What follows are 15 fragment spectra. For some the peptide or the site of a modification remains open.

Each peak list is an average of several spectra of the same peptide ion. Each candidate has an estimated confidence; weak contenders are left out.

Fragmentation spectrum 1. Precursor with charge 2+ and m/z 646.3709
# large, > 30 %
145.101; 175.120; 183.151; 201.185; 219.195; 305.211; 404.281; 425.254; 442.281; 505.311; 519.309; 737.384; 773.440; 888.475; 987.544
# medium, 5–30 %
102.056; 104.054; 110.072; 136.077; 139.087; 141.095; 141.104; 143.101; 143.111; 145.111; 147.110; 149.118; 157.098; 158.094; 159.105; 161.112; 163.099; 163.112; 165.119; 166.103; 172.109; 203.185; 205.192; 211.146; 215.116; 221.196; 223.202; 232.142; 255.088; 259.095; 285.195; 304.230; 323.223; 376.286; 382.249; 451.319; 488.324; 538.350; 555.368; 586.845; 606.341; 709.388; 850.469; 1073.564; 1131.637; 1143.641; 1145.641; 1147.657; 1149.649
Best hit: [iTRAQ8plex]-VDSMIPIGR
Posterior probability: 99%
Calculated mass: 1290.7273 Da; Source protein: ATP synthase subunit alpha (atpA, P0ABB0); Location: 153-161
Fragment ions: y1 = 175.120, y7 = 773.440, y4 = 442.281, y8 = 888.475, b1 = 404.281, y4-NH3 = 425.254, b2 = 519.309, intact tag = 305.211, b4 = 737.384, b5 = 850.469, y1-NH3 = 158.094, b3 = 606.341, immonium M = 104.054, y2 = 232.142, a1 = 376.286, y5-NH3 = 538.350, y5 = 555.368, y2-NH3 = 215.116, a4 = 709.388

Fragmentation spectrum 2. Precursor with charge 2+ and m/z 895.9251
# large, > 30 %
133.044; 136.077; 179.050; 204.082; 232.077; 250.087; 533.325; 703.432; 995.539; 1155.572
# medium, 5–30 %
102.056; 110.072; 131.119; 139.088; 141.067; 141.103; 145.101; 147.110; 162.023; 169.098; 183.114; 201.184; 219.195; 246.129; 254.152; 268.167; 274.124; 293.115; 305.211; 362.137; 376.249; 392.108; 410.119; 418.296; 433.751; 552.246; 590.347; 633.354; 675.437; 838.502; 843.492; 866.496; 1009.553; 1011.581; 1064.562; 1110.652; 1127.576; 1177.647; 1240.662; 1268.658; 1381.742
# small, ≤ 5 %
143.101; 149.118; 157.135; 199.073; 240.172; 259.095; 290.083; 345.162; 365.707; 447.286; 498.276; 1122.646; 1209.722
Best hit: [iTRAQ8plex]-LDGLYEC[Carbamidomethyl]ILC[Carbamidomethyl]AC[Carbamidomethyl]
Posterior probability: 99%
Calculated mass: 1789.8356 Da; Source protein: Succinate dehydrogenase iron-sulfur subunit (sdhB, P07014); Location: 143-154
Fragment ions: y1 = 179.050, immonium C(cam) = 133.044, b4 = 703.432, y2 = 250.087, immonium Y = 136.077, b7 = 1155.572, b6 = 995.539, b2 = 533.325, y2-H2O = 232.077, b5 = 866.496, b1 = 418.296, y3 = 410.119, b3 = 590.347, internal C[Carbamidomethyl]I = 274.124, b8 = 1268.658, internal C[Carbamidomethyl]I-CO = 246.129, a4 = 675.437, a7 = 1127.576, intact tag = 305.211, internal YE = 293.115, immonium E = 102.056, b9 = 1381.742, y3-H2O = 392.108, a8 = 1240.662, a5 = 838.502, internal LC[Carbamidomethyl]A = 345.162, internal EC[Carbamidomethyl] = 290.083

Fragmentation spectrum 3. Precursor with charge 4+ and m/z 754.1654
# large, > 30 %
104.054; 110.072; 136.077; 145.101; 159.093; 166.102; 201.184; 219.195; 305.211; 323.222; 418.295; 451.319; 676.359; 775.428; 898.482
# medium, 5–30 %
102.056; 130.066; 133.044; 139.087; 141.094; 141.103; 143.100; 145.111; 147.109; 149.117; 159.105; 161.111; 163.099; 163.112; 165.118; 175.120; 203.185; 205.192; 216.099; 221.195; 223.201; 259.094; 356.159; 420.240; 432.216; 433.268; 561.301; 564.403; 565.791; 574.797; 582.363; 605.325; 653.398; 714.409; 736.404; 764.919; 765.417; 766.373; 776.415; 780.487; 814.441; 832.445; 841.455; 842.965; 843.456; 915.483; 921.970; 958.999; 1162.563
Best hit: [iTRAQ8plex]-QK[iTRAQ8plex]EQFSDGVGYSWIDTLK[iTRAQ8plex]
Posterior probability: 90%
Calculated mass: 3012.6325 Da; Source protein: Asparagine synthetase B [glutamine-hydrolyzing] (asnB, P22106); Location: 449-466
Fragment ions: y1 = 451.319, immonium W = 159.093, immonium Y = 136.077, intact tag = 305.211, b10²⁺ isotope = 843.456, b10²⁺ = 842.965, immonium E = 102.056, y4 = 780.487, b8²⁺ isotope = 765.417, b8²⁺ = 764.919, b1 = 433.268, b12-H2O²⁺ = 958.999, b7²⁺ = 736.404, b9²⁺ = 814.441, y2 = 564.403, b11-H2O²⁺ = 915.483

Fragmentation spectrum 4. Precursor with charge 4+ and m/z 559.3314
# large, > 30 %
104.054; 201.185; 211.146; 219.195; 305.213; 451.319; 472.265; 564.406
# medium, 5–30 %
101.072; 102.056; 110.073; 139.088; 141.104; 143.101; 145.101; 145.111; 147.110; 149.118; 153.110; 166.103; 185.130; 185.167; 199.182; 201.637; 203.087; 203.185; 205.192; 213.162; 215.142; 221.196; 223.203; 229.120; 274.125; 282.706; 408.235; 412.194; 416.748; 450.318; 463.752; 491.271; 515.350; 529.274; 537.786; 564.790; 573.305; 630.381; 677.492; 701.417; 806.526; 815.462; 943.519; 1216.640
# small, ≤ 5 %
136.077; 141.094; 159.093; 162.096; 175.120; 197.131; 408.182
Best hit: [iTRAQ8plex]-PLDANQMAALVELLK[iTRAQ8plex]
Posterior probability: 99%
Calculated mass: 2233.2965 Da; Source protein: Aconitate hydratase B (acnB, P36683); Location: 21-35
Fragment ions: y1 = 451.319, y2 = 564.406, immonium M = 104.054, intact tag = 305.213, b3 = 630.381, immonium E = 102.056, b6 = 943.519, b4 = 701.417, b2 = 515.350, internal MAA = 274.125, immonium Q = 101.072, y3 = 677.492, y4 = 806.526, b5 = 815.462, b9 = 1216.640, y2²⁺ = 282.706

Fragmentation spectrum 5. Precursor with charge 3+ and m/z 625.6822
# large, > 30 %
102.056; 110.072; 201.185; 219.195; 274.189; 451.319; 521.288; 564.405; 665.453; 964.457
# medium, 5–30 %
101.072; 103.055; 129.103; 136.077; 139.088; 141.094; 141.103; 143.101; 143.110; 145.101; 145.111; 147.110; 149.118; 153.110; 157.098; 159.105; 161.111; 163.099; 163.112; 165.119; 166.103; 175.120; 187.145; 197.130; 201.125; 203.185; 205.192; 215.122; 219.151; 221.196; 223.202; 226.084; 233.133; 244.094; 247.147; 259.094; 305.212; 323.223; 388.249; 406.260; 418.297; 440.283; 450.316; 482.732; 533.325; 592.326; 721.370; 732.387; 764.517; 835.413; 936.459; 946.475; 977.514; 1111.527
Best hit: [iTRAQ8plex]-TN[Deamidated]AENEFVTIK[iTRAQ8plex]
Posterior probability: 99%
Calculated mass: 1874.0247 Da
Fragment ions: y1 = 451.319, b6 = 964.457, y2-NH3²⁺ = 274.189, y3 = 665.453, b2 = 521.288, immonium E = 102.056, y2 = 564.405, b4 = 721.370, b5 = 835.413, intact tag = 305.212, b3 = 592.326, b7 = 1111.527, y4 = 764.517, b1 = 406.260, a6 = 936.459

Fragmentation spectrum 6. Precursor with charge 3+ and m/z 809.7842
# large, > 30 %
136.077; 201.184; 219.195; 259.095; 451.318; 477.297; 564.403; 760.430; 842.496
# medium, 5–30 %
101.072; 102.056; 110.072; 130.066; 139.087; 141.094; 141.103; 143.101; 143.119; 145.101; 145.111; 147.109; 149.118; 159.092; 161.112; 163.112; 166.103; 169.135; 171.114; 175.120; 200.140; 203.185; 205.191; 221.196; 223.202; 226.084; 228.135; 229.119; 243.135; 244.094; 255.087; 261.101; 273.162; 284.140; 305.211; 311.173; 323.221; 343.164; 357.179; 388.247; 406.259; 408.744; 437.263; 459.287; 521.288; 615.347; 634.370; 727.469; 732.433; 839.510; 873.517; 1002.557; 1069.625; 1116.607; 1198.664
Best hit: [iTRAQ8plex]-TAPWLENLEGGIDYLK[iTRAQ8plex]
Posterior probability: 99%
Calculated mass: 2426.3307 Da; Source protein: Nitrite reductase (NADH) large subunit (nirB, P08201); Location: 750-765
Fragment ions: y1 = 451.318, b2 = 477.297, b4 = 760.430, immonium Y = 136.077, y2 = 564.403, y4 = 842.496, b7 = 1116.607, b1 = 406.259, b5 = 873.517, b6 = 1002.557, y3 = 727.469, immonium E = 102.056, intact tag = 305.211, y7 = 1069.625, internal EGG = 244.094, b2-H2O = 459.287, internal LEN = 357.179, internal GGI = 228.135, a4 = 732.433, immonium W = 159.092, internal EGG-H2O = 226.084, internal GGID = 343.164, y8 = 1198.664

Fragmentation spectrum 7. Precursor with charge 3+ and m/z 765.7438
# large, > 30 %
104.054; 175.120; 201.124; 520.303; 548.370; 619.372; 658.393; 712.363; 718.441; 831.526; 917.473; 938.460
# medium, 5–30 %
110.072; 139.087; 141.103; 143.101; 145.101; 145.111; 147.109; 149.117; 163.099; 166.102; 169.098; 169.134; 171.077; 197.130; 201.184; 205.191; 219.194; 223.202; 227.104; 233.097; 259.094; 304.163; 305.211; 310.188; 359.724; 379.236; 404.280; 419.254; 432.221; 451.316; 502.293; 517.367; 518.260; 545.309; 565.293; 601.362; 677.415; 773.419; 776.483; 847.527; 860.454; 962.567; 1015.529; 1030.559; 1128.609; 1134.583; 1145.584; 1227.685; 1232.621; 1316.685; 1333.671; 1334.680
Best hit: [iTRAQ8plex]-NTVVIMTSN[Deamidated]LGSDLIQER
Posterior probability: 99%
Calculated mass: 2294.2095 Da; Source protein: Chaperone protein ClpB (clpB, P63284); Location: 711-728
Fragment ions: b4 = 718.441, y8 = 917.473, b3 = 619.372, b5 = 831.526, y1 = 175.120, internal TV = 201.124, b2 = 520.303, immonium M = 104.054, y5 = 658.393, intact tag = 305.211, y9 = 1030.559, y10 = 1145.584, b1 = 419.254, y11 = 1232.621, y3 = 432.221, y7 = 860.454, b2-H2O = 502.293, y2 = 304.163, b6 = 962.567, y12 isotope = 1334.680, b3-H2O = 601.362, y12 = 1333.671, y4 = 545.309, y6 = 773.419, internal MT = 233.097

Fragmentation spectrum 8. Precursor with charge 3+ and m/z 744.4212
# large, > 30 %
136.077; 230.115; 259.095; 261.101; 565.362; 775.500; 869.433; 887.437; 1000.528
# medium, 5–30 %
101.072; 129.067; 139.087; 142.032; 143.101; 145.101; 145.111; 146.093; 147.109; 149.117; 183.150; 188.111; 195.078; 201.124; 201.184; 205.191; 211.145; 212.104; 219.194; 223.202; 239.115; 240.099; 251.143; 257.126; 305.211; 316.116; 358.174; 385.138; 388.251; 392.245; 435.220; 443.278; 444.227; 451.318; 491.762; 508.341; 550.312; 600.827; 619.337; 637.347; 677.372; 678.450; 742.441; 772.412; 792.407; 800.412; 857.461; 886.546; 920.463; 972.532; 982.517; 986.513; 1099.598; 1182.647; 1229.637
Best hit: [iTRAQ8plex]-STGSYSLVTQQPLGGK[iTRAQ8plex]
Posterior probability: 99%
Calculated mass: 2230.2419 Da; Source protein: DNA-directed RNA polymerase subunit beta (rpoB, P0A8V2); Location: 1247-1262
Fragment ions: y5 = 775.500, y3 = 565.362, b7 = 1000.528, b6 = 887.437, b6-H2O = 869.433, internal TQ = 230.115, immonium Y = 136.077, b8 = 1099.598, internal PL-CO = 183.150, immonium Q = 101.072, y1 = 451.318, y4 = 678.450, b7-H2O = 982.517, b4 = 637.347, b5 = 800.412, y2 = 508.341, intact tag = 305.211, y5²⁺ = 388.251, b1 = 392.245, internal SL = 201.124, internal QQ = 257.126, internal TQQ = 358.174, b3 = 550.312, a7 = 972.532, b4-H2O = 619.337, internal PL = 211.145, a5 = 772.412, internal TQ-H2O = 212.104

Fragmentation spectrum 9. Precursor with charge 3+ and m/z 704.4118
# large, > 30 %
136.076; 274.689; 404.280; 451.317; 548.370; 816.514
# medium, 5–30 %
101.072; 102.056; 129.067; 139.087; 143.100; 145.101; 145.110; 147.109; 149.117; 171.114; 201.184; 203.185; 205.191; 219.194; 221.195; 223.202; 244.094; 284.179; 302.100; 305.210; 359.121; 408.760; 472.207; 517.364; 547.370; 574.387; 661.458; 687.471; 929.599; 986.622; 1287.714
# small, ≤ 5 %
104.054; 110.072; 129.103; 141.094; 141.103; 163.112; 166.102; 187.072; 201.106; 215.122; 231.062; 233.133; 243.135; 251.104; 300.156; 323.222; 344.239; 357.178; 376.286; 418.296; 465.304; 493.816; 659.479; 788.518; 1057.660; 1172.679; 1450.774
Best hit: [iTRAQ8plex]-VLGLELGADDYLPK[iTRAQ8plex]
Posterior probability: 70%
Other possibilities: [iTRAQ8plex]-IVGLEIGADDYIPK[iTRAQ8plex], 25%
Another sequence also explains some of the peaks.
Fragment ions under the best match: y2 = 548.370, immonium Y = 136.076, b5 = 816.514, y1 = 451.317, y2²⁺ = 274.689, b1 = 404.280, b10 = 1287.714, b3 = 574.387, b4 = 687.471, b2 = 517.364, intact tag = 305.210, b6 = 929.599, immonium E = 102.056, internal GADD = 359.121, internal GA = 129.067, b7 = 986.622, internal GAD = 244.094, internal LG = 171.114, y3 = 661.458, internal GA-CO = 101.072, internal ADD = 302.100, a1 = 376.286, a4 = 659.479, internal GLE = 300.156, internal DD = 231.062, internal LGAD = 357.178, b8 = 1057.660, internal AD = 187.072, a5 = 788.518, b11 = 1450.774, b9 = 1172.679, internal LE = 243.135

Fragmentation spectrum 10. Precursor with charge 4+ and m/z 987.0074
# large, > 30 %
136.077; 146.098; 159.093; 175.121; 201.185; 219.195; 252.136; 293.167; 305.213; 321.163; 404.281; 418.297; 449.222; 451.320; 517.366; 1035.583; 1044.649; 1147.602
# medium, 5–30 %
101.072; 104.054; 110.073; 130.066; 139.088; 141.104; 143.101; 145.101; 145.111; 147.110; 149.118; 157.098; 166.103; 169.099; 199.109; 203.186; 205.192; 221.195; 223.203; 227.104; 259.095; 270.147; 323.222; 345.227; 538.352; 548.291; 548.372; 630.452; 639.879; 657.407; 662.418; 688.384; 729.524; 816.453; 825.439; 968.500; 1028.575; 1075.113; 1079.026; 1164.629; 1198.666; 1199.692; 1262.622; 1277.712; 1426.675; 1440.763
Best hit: [iTRAQ8plex]-VILVNSNPATIMTDPEM[Oxidation]ADATYIEPIHWEVVR
Posterior probability: 50%
Other possibilities: [iTRAQ8plex]-VILVNSNPATIM[Oxidation]TDPEMADATYIEPIHWEVVR, 40%
Positional isomers that this scan does not fully resolve.
Source protein: Carbamoyl phosphate synthase large chain (carB, P00968); Location: 44-75
Fragment ions under the best match: y9-NH3 = 1147.602, internal PAT-H2O = 252.136, immonium Y = 136.077, b7 = 1044.649, immonium W = 159.093, y8 = 1035.583, y1 = 175.121, intact tag = 305.213, b1 = 404.281, b2 = 517.366, immonium H = 110.073, b3 = 630.452, b4 = 729.524, y9 = 1164.629, y10 = 1277.712, y6 = 825.439, y11 = 1440.763, y5 = 688.384, internal PAT = 270.147, immonium M = 104.054

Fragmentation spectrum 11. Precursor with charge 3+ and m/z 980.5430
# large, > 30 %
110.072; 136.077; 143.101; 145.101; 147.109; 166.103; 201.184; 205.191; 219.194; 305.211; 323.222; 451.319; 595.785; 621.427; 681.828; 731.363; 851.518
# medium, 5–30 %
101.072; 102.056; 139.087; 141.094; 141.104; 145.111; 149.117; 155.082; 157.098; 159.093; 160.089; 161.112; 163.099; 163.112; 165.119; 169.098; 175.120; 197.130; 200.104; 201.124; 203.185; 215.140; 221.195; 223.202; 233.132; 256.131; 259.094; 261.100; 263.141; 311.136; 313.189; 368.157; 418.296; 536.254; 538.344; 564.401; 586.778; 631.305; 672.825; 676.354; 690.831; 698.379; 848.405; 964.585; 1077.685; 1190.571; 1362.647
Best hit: [iTRAQ8plex]-NDAAGDGTTTATVLAQAIITEGLK[iTRAQ8plex]
Posterior probability: 90%
Calculated mass: 2938.6073 Da; Source protein: Chaperonin GroEL (groEL, P0A6F5); Location: 82-105
Fragment ions: y1 = 451.319, intact tag = 305.211, y5 = 851.518, y3 = 621.427, immonium Q = 101.072, immonium E = 102.056, y6 = 964.585, b10-H2O = 1190.571, b12-H2O = 1362.647, b4 = 676.354, b6 = 848.405, y2 = 564.401, y7 = 1077.685

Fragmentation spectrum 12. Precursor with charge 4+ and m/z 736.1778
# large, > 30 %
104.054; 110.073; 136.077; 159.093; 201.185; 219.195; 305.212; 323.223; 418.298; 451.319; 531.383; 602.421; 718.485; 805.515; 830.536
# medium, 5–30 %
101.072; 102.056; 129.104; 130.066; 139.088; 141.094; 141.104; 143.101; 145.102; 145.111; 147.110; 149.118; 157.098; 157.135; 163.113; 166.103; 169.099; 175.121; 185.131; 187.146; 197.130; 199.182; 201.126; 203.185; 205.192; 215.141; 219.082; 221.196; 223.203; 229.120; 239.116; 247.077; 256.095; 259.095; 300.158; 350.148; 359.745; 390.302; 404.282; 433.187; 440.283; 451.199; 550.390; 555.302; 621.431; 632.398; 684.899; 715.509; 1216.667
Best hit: [iTRAQ8plex]-LIAIDMDGTLLLPDHTISPAVK[iTRAQ8plex]
Posterior probability: 99%
Calculated mass: 2940.6819 Da; Source protein: Sugar phosphatase YidA (yidA, P0A8Y5); Location: 5-26
Fragment ions: y1 = 451.319, immonium H = 110.073, b1 = 418.298, b3 = 602.421, b2 = 531.383, b5 = 830.536, intact tag = 305.212, y4 = 718.485, immonium M = 104.054, y5 = 805.515, internal PA-CO = 141.104, y2 = 550.390, b4 = 715.509, internal PA = 169.099, b9-H2O = 1216.667, internal ID = 229.120, y10²⁺ = 684.899, internal PDHT = 451.199, internal TL = 215.141, internal DM = 247.077, internal AID = 300.158, internal PDH = 350.148, y3 = 621.431, internal DM-CO = 219.082, internal HT = 239.116, internal IA = 185.131, y4²⁺ = 359.745, internal TL-CO = 187.146, internal IS = 201.126, internal IA-CO = 157.135, internal TL-H2O = 197.130, a1 = 390.302

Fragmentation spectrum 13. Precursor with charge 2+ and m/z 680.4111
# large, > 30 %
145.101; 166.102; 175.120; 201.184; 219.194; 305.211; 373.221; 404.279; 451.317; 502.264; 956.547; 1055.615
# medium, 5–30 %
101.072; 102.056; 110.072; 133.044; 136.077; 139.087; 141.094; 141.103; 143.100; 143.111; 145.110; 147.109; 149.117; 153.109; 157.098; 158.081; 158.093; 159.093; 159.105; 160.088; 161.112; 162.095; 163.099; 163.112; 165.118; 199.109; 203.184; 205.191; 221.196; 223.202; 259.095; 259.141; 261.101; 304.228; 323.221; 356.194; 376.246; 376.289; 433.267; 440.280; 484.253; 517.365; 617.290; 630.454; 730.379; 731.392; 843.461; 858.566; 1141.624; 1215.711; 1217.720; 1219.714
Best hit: [iTRAQ8plex]-VLILDEPTR
Posterior probability: 65%
Other possibilities: [iTRAQ8plex]-VILLDEPTR, 35%
The sequence fits with Ile and with Leu.
Fragment ions under the best match: b1 = 404.279, y4 = 502.264, y3 = 373.221, y1 = 175.120, y8 = 956.547, intact tag = 305.211, b2 = 517.365, y3-NH3 = 356.194, y7 = 843.461, b5 = 858.566, y6 = 730.379, b3 = 630.454, immonium E = 102.056, y4-H2O = 484.253, a1 = 376.289, y5 = 617.290, y1-NH3 = 158.093, y6 isotope = 731.392, y2-NH3 = 259.141

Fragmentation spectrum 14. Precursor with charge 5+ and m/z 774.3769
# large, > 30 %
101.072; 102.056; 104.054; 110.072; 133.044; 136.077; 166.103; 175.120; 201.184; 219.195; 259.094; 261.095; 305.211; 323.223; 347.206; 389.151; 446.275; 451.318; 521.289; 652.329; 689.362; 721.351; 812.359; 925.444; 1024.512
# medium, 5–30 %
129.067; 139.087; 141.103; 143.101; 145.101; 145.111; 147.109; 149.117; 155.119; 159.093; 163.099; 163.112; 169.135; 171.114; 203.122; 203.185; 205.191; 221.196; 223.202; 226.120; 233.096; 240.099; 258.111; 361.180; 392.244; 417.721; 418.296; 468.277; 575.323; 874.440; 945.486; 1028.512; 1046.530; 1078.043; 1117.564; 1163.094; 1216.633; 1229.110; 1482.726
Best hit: [iTRAQ8plex]-SEMC[Carbamidomethyl]LVMEQMGLVVEAHHHEVATAGQNEVATR
Posterior probability: 99%
Calculated mass: 3866.8479 Da; Source protein: Glutamine synthetase (glnA, P0A9C5); Location: 194-225
Fragment ions: immonium M = 104.054, immonium H = 110.072, b2 = 521.289, b4 = 812.359, b5 = 925.444, immonium C(cam) = 133.044, b3 = 652.329, y4 = 446.275, immonium Q = 101.072, y1 = 175.120, intact tag = 305.211, y3 = 347.206, immonium E = 102.056, b6 = 1024.512, internal MEQ = 389.151, internal EM = 261.095, y6 = 689.362, y5 = 575.323, y22²⁺ = 1163.094, y19²⁺ = 1028.512, internal EQ = 258.111, internal AG = 129.067, internal EQ-H2O = 240.099, internal GL = 171.114, y8 = 874.440, internal EM-CO = 233.096, y20²⁺ = 1078.043, y14 = 1482.726, b1 = 392.244, y11 = 1117.564, y10 = 1046.530, y12 = 1216.633, y9 = 945.486

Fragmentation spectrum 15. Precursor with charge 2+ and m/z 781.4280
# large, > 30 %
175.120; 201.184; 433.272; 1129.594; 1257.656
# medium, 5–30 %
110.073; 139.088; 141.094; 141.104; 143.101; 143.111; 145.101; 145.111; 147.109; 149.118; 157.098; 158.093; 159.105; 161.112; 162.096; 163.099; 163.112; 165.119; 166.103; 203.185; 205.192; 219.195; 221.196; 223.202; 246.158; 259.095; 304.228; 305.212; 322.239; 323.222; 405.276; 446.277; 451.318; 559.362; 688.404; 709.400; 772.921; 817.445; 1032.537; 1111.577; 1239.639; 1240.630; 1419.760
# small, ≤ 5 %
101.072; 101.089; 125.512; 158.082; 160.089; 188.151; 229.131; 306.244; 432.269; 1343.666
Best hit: [iTRAQ8plex]-QPSQEELSIAR
Posterior probability: 99%
Calculated mass: 1560.8414 Da; Source protein: NAD(P)H dehydrogenase (quinone) (wrbA, P0A8G6); Location: 173-183
Fragment ions: y10 = 1129.594, b1 = 433.272, y1 = 175.120, intact tag = 305.212, a1 = 405.276, y5 = 559.362, p-NH3²⁺ = 772.921, y6 = 688.404, y9 = 1032.537, y4 = 446.277, y7 = 817.445, y1-NH3 = 158.093, y10-H2O = 1111.577, y2 = 246.158, y2-NH3 = 229.131, immonium Q = 101.072

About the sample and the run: The origin of the sample is Escherichia coli. Peptide fragmentation: HCD.